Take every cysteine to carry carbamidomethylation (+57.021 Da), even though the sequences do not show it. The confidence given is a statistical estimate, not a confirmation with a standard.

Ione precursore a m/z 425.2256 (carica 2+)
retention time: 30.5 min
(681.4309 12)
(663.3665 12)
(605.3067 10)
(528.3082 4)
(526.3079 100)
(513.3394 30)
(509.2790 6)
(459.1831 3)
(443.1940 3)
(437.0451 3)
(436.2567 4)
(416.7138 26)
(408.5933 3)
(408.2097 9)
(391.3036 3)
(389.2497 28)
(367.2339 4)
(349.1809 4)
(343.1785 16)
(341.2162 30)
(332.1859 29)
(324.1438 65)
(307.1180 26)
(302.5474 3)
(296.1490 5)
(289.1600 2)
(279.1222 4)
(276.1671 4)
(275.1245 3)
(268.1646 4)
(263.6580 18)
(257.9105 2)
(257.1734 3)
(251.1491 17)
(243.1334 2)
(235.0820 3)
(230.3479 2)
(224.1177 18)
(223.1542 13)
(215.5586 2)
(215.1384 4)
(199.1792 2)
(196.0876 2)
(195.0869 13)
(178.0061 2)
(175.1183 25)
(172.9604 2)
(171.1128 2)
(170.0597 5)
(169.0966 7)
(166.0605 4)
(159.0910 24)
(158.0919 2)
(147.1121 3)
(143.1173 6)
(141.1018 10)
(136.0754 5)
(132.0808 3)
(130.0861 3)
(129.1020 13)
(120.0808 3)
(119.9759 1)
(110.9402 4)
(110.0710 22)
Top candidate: WHHITR
Confidence in the match: 0.98
Could also be: none in contention
PTMs: none; Precursor mass error: -4.6 ppm; Explained intensity: 58%; Backbone bonds with an ion: 5 of 5; Taxon: Homo sapiens
Annotation:
ion	m/z
imm(H)	110.0710
y(1)-NH3	158.0919
imm(W)	159.0910
y(1)	175.1183
IT internal	215.1384
HI-CO internal	223.1542
HI internal	251.1491
y(4)++	263.6580
HH internal	275.1245
y(2)	276.1671
a(2)	296.1490
b(2)	324.1438
y(5)++	332.1859
y(3)	389.2497
parent-NH3++	416.7138
b(3)-H2O	443.1940
y(4)-NH3	509.2790
y(4)	526.3079
y(5)	663.3665

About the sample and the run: Species: Homo sapiens. The fragmentation method was HCD.